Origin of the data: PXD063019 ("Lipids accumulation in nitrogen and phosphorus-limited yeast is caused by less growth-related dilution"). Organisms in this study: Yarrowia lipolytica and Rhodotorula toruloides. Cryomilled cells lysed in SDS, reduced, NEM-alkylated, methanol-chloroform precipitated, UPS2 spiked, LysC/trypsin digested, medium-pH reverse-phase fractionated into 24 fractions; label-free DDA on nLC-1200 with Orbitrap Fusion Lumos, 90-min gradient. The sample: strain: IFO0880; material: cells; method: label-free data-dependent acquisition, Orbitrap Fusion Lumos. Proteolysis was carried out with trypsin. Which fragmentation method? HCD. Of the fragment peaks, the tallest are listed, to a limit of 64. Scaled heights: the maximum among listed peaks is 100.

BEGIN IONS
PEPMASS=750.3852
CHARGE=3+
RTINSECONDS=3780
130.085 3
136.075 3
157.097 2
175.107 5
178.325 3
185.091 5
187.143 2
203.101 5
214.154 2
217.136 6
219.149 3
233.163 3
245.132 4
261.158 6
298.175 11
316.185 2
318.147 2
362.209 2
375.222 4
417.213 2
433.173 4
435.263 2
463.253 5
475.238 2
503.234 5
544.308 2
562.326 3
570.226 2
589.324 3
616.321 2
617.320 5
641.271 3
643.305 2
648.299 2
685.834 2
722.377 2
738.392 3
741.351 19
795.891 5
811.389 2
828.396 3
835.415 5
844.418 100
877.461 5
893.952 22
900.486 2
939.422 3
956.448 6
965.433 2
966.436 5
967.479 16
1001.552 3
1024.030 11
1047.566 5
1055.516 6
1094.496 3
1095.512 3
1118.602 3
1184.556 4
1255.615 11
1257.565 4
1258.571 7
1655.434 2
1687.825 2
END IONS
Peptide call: TTLFVPGYDHAGISTQSVVEK, 0.90
Elemental formula: C101H157N25O33; Calculated mass: 2248.1376 Da; Mass error: -1.7 ppm; Explained intensity: 65%; Precursor neutral mass: 2248.134 Da; Cleavage: one end was not made by the enzyme; Order taken from the database: G7-H10, G12-I13, S14-V18, V19-K21
Labelled peaks:
* 130.085 = y1-NH3
* 136.075 = imm. Y
* 175.107 = a2
* 185.091 = b2-H2O
* 203.101 = b2
* 233.163 = int LF-CO
* 261.158 = int LF
* 298.175 = b3-H2O
* 316.185 = b3
* 318.147 = int PGY
* 362.209 = int TLF
* 375.222 = y3
* 417.213 = int VPGY
* 433.173 = int PGYD
* 435.263 = a4
* 463.253 = b4
* 544.308 = b5-H2O
* 562.326 = b5
* 570.226 = int PGYDH
* 641.271 = int PGYDHA
* 795.891 = y15^2+
* 835.415 = y16-H2O^2+
* 844.418 = y16^2+
* 877.461 = y8
* 893.952 = y17^2+
* 967.479 = y18^2+
* 1024.030 = y19^2+
* 1047.566 = y10
* 1118.602 = y11
* 1184.556 = b11-H2O
* 1687.825 = y16